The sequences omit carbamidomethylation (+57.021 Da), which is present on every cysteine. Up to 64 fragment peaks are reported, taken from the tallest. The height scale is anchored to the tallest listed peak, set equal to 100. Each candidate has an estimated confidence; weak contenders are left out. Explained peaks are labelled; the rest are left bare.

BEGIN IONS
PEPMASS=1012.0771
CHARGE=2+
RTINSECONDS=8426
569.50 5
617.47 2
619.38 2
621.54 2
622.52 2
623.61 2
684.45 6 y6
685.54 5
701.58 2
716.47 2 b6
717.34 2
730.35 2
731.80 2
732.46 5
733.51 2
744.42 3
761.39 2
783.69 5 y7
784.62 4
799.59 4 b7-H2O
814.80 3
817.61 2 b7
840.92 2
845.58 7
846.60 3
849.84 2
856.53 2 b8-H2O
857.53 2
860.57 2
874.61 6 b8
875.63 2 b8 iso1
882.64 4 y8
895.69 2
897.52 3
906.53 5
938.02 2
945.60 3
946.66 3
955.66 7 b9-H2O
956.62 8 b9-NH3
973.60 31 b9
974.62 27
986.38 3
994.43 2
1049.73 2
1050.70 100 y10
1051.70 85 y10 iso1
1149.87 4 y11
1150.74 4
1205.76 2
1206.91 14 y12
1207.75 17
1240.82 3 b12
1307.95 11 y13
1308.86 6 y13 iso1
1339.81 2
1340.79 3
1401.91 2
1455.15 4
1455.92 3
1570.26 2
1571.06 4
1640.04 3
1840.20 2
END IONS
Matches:
  VILQDFTGVPAVVDLASLR(+10) [99%]
Error: +0.4 ppm; Bond coverage: 7 of 18; Taxon: Staphylococcus aureus; Stretches of unproven order: V1-F6, P10-A11, D14-R19

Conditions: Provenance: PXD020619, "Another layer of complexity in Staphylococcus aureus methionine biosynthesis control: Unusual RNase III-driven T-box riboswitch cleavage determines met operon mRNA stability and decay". organism=Staphylococcus aureus subsp. aureus str. Newman. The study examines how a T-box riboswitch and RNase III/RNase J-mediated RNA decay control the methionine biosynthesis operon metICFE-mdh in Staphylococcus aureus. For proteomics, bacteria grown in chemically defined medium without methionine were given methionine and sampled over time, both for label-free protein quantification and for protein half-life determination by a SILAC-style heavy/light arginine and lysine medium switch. The enzyme used for digestion was trypsin. Ions fragmented via CID. Expect fragment mass errors of up to 0.5 m/z.